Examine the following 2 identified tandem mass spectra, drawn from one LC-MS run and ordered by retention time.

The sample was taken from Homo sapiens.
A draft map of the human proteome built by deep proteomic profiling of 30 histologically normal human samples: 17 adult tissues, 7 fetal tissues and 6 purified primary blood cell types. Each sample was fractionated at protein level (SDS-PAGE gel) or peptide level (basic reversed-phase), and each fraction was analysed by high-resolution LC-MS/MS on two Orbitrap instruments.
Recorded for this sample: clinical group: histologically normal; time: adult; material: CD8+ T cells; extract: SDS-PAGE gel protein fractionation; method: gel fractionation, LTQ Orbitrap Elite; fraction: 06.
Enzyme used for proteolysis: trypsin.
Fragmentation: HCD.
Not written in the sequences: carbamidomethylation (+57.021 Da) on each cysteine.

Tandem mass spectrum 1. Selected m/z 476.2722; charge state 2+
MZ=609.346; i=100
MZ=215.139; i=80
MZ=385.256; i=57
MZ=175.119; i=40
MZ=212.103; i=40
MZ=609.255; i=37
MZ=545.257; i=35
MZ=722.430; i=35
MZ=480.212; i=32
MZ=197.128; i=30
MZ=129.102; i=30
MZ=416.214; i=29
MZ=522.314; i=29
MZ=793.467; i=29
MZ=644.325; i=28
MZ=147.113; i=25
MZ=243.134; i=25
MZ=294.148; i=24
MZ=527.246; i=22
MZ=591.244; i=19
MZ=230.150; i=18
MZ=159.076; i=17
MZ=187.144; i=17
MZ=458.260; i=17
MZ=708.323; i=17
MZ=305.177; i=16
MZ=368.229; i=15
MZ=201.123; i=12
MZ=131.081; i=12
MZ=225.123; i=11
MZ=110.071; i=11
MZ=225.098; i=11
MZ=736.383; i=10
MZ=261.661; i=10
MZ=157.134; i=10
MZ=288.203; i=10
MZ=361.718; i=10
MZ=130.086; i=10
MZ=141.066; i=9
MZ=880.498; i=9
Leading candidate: ASAISHPLR (confidence 99%)
Precursor mass error: +0.1 ppm
Measured neutral mass: 950.530 Da
Explained peaks: 609.346 [y5]; 385.256 [y3]; 175.119 [y1]; 212.103 [b3-H2O]; 722.430 [y6]; 522.314 [y4]; 793.467 [y7]; 159.076 [b2]; 305.177 [y5²⁺]; 368.229 [y3-NH3]; 201.123 [int. IS]; 131.081 [a2]; 110.071 [H immonium]; 225.098 [int. SH]; 261.661 [y4²⁺]; 288.203 [y2]; 361.718 [y6²⁺]; 141.066 [b2-H2O]; 880.498 [y8]

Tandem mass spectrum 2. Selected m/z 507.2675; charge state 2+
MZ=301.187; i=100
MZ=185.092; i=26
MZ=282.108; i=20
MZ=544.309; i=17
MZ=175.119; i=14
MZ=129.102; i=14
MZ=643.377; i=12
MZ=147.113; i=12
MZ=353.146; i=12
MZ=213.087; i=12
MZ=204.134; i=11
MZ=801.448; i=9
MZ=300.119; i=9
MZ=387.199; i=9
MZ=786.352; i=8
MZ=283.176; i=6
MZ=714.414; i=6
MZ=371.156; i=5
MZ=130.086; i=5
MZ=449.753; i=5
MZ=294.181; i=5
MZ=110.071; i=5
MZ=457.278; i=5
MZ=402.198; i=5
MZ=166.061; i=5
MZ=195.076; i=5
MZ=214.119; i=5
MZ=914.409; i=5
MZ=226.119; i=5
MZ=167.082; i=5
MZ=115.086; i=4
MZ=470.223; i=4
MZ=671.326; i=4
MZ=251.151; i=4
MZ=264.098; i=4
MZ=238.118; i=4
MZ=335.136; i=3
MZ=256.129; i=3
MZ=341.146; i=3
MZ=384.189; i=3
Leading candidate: DPSAVSGVPGK (confidence 99%)
Precursor mass error: +1.5 ppm
Measured neutral mass: 1012.520 Da
Explained peaks: 301.187 [y3]; 185.092 [a2]; 282.108 [b3-H2O]; 544.309 [y6]; 129.102 [y1-H2O]; 643.377 [y7]; 147.113 [y1]; 353.146 [b4-H2O]; 213.087 [b2]; 204.134 [y2]; 801.448 [y9]; 300.119 [b3]; 283.176 [y3-H2O]; 714.414 [y8]; 371.156 [b4]; 130.086 [y1-NH3]; 449.753 [y10²⁺]; 457.278 [y5]; 195.076 [b2-H2O]; 470.223 [b5]; 238.118 [int. PSA-H2O]; 256.129 [int. PSA]